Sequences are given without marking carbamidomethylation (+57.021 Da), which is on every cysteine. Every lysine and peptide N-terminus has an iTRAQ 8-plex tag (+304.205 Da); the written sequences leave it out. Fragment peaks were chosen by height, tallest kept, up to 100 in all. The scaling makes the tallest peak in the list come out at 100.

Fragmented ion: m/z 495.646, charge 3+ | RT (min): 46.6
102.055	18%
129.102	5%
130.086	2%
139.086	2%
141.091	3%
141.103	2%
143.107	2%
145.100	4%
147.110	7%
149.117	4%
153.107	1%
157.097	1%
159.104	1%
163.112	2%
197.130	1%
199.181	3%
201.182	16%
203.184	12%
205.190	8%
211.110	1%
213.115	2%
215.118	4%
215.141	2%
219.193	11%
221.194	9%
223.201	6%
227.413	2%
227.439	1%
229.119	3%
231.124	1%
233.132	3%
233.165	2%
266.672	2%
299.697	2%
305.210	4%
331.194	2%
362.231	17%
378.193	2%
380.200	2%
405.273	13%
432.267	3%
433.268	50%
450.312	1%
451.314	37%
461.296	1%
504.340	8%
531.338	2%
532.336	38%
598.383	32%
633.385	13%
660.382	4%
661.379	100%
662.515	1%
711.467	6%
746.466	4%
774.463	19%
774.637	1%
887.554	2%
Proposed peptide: GAVEIIFK
Confidence in the match: near certain
Molecular formula: C56[13C]14H117N15[15N]2O17 | Calculated monoisotopic mass: 1483.9224 Da | Intensity explained: 71%
Fragment annotation:
102.055 Imm-E
229.119 VE internal
299.697 y2(2+)
305.210 whole tag
362.231 b1
405.273 a2
433.268 b2
451.314 y1
504.340 a3
532.336 b3
598.383 y2
633.385 a4
661.379 b4
711.467 y3
746.466 a5
774.463 b5
887.554 b6

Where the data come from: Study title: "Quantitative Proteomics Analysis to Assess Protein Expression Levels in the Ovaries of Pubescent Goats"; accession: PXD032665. This sample is of Capra hircus origin. Conditions of this sample: strain: Anhui white goat; material: ovary; itraq mix: prepubertal and pubertal ovaries. The peptides come from proteins digested with trypsin. Spectra were acquired on Q Exactive HF.